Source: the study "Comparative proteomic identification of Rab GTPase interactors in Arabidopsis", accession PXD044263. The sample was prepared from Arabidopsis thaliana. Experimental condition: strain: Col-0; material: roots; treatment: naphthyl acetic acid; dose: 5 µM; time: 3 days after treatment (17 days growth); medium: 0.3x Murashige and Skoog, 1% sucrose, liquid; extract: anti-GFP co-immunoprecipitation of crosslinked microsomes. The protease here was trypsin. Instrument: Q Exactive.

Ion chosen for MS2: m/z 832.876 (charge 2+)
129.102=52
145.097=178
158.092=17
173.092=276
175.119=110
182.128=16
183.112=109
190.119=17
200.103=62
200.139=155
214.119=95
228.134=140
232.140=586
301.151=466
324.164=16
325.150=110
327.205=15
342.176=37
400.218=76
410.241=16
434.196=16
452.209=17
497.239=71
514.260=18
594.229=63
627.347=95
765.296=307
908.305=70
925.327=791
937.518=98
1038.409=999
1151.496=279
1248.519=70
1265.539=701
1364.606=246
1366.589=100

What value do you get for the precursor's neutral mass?
1663.737 Da [(m/z − 1.00728) × 2].

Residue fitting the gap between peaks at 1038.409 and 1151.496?
Observed 113.087, residue mass 113.084, matched to leucine or isoleucine (L/I).

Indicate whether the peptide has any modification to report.
Yes. Modification(s): carbamidomethylation on C8 and carbamidomethylation on C11.

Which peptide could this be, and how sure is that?
1) TAQVNIIC[Carbamidomethyl]GNC[Carbamidomethyl]SDGR, probability 0.99

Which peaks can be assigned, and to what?
145.097	a2
158.092	y1-NH3
173.092	b2
175.119	y1
200.103	internal AQ
200.139	internal QV-CO
214.119	internal VN
228.134	internal QV
232.140	y2
301.151	b3
327.205	internal VNI
342.176	internal QVN
400.218	b4
434.196	y4
497.239	b5-NH3
514.260	b5
594.229	y5
627.347	b6
765.296	y7
908.305	y8-NH3
925.327	y8
1038.409	y9
1151.496	y10
1248.519	y11-NH3
1265.539	y11
1364.606	y12

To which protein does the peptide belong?
Mitogen-activated protein kinase (AT9943_LOCUS17673, A0A7G2F3G2), residues 431 to 445; the same sequence is also encoded elsewhere (other genes: 3).

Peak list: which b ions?
b2, b3, b4, b5 and b6.

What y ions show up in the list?
y1, y2, y4, y5, y7, y8, y9, y10, y11 and y12.